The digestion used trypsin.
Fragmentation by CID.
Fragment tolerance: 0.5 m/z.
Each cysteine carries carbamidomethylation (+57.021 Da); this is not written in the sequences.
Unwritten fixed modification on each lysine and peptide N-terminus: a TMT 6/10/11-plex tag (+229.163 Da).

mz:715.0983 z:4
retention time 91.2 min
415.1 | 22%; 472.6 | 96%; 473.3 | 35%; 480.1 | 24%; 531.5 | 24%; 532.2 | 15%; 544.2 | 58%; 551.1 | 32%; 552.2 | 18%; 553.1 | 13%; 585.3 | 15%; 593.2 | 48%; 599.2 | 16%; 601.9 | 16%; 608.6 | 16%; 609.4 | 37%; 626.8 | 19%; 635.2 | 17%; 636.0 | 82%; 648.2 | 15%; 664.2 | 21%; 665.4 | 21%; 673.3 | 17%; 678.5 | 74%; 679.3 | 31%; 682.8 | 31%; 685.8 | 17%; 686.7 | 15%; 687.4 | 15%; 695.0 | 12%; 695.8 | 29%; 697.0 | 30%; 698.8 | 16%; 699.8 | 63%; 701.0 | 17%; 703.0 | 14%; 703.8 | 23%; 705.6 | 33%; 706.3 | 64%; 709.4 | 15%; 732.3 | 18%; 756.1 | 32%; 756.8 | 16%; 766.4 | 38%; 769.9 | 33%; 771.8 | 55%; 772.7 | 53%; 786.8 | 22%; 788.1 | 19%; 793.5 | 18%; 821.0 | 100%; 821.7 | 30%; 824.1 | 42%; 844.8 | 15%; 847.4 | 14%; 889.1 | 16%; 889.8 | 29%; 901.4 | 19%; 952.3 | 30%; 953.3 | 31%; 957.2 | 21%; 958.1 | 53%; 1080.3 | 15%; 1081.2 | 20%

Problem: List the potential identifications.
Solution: QGEERDPEVELEHQQCLAAFSR
How sure: 0.99

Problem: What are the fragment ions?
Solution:
mz,ion
480.1,y4
551.1,y5
664.2,y6
824.1,y7
952.3,y8
1080.3,y9
957.2,y16 2+
415.1,b2
544.2,b3
673.3,b4
472.6,b6 2+
635.2,b9 2+
699.8,b10 2+
756.1,b11 2+
821.0,b12 2+
953.3,b14 2+
636.0,b14 3+
769.9,b17 3+

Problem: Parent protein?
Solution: N-alpha-acetyltransferase 35, NatC auxiliary subunit (Naa35, Q6PHQ8, Mus musculus), residues 215 to 236.

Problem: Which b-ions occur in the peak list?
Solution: b2, b3, b4, b6, b9, b10, b11, b12, b14 and b17.

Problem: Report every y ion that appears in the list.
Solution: y4, y5, y6, y7, y8, y9 and y16.